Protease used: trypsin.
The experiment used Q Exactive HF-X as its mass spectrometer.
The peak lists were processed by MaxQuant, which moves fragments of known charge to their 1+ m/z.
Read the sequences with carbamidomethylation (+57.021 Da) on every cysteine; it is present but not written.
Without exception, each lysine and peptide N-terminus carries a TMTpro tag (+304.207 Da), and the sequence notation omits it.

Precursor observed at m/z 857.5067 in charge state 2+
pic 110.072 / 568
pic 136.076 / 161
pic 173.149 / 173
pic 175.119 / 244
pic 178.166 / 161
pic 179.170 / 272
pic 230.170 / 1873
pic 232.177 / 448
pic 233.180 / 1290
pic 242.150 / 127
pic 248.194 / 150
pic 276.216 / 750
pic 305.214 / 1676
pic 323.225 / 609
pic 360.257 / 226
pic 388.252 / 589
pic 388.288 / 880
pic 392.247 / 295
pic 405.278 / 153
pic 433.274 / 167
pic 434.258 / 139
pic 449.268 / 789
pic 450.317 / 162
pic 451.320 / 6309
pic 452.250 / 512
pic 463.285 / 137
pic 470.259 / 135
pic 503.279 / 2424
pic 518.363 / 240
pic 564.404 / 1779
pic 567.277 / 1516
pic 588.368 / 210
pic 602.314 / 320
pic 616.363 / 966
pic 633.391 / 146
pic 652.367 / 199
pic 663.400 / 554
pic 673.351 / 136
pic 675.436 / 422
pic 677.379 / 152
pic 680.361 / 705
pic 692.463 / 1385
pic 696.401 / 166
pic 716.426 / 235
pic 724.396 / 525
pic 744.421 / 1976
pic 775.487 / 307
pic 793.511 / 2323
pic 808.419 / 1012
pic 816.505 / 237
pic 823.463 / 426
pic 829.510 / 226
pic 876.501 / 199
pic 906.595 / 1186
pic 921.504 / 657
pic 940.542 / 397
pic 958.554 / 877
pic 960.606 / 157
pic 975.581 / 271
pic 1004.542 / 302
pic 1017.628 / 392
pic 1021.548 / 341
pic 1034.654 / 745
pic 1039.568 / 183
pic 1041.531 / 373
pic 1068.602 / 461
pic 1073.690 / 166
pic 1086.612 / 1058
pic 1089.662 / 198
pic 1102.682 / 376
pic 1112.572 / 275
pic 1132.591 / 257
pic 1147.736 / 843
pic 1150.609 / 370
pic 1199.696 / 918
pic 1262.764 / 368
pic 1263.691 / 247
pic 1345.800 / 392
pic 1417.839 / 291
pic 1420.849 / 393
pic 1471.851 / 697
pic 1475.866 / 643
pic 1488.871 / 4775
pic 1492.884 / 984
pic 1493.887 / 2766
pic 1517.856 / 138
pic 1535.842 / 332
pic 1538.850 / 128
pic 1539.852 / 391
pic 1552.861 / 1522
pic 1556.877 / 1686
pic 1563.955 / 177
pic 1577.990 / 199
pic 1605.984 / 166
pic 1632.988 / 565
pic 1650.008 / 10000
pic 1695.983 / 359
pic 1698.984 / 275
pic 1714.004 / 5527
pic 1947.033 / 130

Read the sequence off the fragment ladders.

In neutral form, the 2+ precursor at m/z 857.5067 has a mass of 1712.999 Da.

Take water plus a proton (19.018) as the start and read the y series from the C-terminus:
y1 451.320: +432.302 = K(+304.21)
y2 564.404: +113.084 = L/I
y3 692.463: +128.059 = Q
y4 793.511: +101.048 = T
y5 906.595: +113.084 = L/I
y6 1034.654: +128.059 = Q
y7 1147.736: +113.082 = L/I
y8 1262.764: +115.028 = D
From the final y ion to the whole peptide (MH+): 451.24 = M(+15.99) with the terminal +304.21

Start at 1.007 (a proton) and follow the b series from the N-terminus:
b1 452.250: +451.243 = M(+15.99) with the terminal +304.21
b2 567.277: +115.027 = D
b3 680.361: +113.084 = L/I
b4 808.419: +128.058 = Q
b5 921.504: +113.085 = L/I
b7 1150.609: +229.105 = a gap that could be Q + T
b8 1263.691: +113.082 = L/I
(MH+ - H2O) less the final b ion: 432.30 = K(+304.21)

Match: M[+15.9949]DIQLTQLK, calculated mass 1712.999 Da. Note that the steps do not separate L from I.

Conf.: confident, 99%
Peaks accounted for:
305.214,cleaved tag
388.252,y4-H2O^2+
451.320,y1
452.250,b1
470.259,internal DIQL
503.279,b2-CH4SO
564.404,y2
567.277,b2
616.363,b3-CH4SO
652.367,a3
675.436,y3-NH3
680.361,b3
692.463,y3
744.421,b4-CH4SO
793.511,y4
808.419,b4
906.595,y5
921.504,b5
958.554,b6-CH4SO
1004.542,b6-H2O
1017.628,y6-NH3
1034.654,y6
1086.612,b7-CH4SO
1132.591,b7-H2O
1147.736,y7
1150.609,b7
1199.696,b8-CH4SO
1262.764,y8
1263.691,b8
1714.004,precursor